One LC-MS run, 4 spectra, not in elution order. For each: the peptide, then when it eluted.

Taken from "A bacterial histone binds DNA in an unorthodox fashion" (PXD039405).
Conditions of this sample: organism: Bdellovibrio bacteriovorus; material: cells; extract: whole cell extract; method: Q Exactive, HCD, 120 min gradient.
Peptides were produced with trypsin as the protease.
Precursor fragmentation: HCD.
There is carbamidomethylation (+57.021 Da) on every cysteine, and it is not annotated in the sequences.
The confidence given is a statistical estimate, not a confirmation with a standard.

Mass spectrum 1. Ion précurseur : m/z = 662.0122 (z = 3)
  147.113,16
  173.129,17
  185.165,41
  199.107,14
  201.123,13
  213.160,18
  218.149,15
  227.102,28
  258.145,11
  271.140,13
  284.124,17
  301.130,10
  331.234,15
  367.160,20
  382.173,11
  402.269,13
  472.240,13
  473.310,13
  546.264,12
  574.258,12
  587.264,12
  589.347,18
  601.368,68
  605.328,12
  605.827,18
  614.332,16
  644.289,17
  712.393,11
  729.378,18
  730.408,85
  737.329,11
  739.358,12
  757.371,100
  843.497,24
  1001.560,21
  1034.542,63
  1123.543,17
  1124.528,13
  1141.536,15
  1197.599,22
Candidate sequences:
#1 KEDVDGLPEGTLEGAAALAK: 0.99
Matched peaks:
757.371  b7
730.408  y8
601.368  y7
227.102  internal-PE
843.497  y9
1001.560  y11
729.378  a7
605.827  y13-H2O++ isotope
644.289  b6
284.124  internal-PEG
614.332  y13++
147.113  y1
218.149  y2
1141.536  b11
331.234  y3
199.107  internal-PE-CO
201.123  y2-NH3
473.310  y5
271.140  internal-GAAA
472.240  b4
402.269  y4
605.328  y13-H2O++
587.264  b5
739.358  b7-H2O
712.393  y8-H2O
258.145  b2
Elution time: 103.3 minutes

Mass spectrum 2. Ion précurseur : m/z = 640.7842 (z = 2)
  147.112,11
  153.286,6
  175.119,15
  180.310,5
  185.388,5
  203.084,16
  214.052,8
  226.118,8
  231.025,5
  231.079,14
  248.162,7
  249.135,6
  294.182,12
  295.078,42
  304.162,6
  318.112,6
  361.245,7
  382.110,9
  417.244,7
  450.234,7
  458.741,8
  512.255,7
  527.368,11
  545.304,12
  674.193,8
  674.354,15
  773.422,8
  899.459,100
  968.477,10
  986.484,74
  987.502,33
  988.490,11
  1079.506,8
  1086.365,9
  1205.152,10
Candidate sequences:
#1 M(+15.99)M(+15.99)SPQEQLER: 0.99
Matched peaks:
899.459  y7
986.484  y8
295.078  b2
674.354  y5
175.119  y1
231.079  b2-CH4SO
545.304  y4
968.477  y8-H2O
382.110  b3
226.118  internal-PQ
450.234  y7++
417.244  y3
318.112  b3-CH4SO
304.162  y2
Elution time: 47.6 minutes

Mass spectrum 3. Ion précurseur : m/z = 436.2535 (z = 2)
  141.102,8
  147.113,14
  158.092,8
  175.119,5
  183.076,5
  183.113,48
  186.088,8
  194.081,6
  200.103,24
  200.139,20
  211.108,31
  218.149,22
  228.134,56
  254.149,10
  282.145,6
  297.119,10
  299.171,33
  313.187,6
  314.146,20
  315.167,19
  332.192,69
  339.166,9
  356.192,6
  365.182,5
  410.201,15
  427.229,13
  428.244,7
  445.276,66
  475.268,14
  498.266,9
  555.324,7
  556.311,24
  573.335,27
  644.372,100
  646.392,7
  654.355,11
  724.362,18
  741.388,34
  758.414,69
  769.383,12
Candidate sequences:
#1 LNAQINAK: 0.99
Matched peaks:
644.372  y6
332.192  y3
758.414  y7
445.276  y4
228.134  b2
741.388  y7-NH3
299.171  b3
211.108  b2-NH3
573.335  y5
200.103  internal-AQ
556.311  y5-NH3
218.149  y2
314.146  internal-NAQ
200.139  a2
315.167  y3-NH3
410.201  b4-NH3
147.113  y1
427.229  b4
654.355  b6
158.092  internal-NA-CO
186.088  internal-NA
282.145  b3-NH3
313.187  internal-AQI
356.192  internal-QIN
Elution time: 43.8 minutes

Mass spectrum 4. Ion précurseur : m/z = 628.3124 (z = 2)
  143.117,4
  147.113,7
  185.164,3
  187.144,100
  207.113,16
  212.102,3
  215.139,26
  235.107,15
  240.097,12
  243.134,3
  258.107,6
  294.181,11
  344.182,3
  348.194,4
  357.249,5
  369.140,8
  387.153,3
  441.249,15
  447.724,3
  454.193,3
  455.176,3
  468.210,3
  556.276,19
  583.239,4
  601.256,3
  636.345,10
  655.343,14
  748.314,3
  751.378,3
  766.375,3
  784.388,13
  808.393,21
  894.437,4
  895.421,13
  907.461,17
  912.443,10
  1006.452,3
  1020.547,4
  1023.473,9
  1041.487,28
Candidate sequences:
#1 TLEQEVDFFK: 0.99
Matched peaks:
187.144  a2
1041.487  y8
215.139  b2
556.276  y4
441.249  y3
655.343  y5
895.421  y7-NH3
784.388  y6
240.097  internal-EQ-H2O
294.181  y2
912.443  y7
1023.473  y8-H2O
369.140  internal-EQE-H2O
147.113  y1
258.107  internal-EQ
894.437  y7-H2O
344.182  b3
766.375  y6-H2O
243.134  internal-LE
447.724  y7-H2O++
387.153  internal-EQE
Elution time: 118.1 minutes